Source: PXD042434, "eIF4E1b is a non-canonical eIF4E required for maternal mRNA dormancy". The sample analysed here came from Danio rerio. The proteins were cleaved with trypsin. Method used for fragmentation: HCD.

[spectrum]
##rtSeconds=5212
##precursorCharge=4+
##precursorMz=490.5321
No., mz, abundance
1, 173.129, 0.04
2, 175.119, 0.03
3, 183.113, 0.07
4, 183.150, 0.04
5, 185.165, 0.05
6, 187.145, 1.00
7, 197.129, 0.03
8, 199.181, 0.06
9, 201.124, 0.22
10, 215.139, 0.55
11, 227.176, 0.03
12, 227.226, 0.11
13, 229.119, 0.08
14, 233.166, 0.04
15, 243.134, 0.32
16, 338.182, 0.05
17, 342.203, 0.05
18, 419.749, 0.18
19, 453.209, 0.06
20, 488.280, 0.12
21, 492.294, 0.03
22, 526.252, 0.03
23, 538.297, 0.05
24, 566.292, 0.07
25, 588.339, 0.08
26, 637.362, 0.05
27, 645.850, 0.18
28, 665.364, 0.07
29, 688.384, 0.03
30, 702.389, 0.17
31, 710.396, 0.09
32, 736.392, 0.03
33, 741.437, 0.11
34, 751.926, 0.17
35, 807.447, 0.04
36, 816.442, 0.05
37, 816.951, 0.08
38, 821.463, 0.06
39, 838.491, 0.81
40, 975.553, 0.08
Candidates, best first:
- TLLEVLDSLHPPVRNAGK - 99%
Modified residues: none
Chemical formula: C87H147N25O26
Theoretical neutral mass: 1958.0949 Da
Error: +2.2 ppm
Cleavages seen: 9 of 17
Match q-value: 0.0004
Protein's organism: Danio rerio
Measured neutral mass: 1958.099 Da
Ion assignments: 173.129 int(SL-CO); 183.113 int(SL-H2O); 187.145 a2; 197.129 b2-H2O; 199.181 int(LL-CO); 201.124 int(SL); 215.139 b2; 227.176 int(LL); 229.119 int(EV); 243.134 int(LE); 338.182 int(SLH); 342.203 int(LEV); 419.749 y8 2+; 453.209 int(DSLH); 488.280 y9 2+; 588.339 y11 2+; 645.850 y12 2+; 702.389 y13 2+; 741.437 y7; 751.926 y14 2+; 807.447 y15-H2O 2+; 816.442 y15 2+; 816.951 y15 2+ M+1; 821.463 y8-NH3; 838.491 y8; 975.553 y9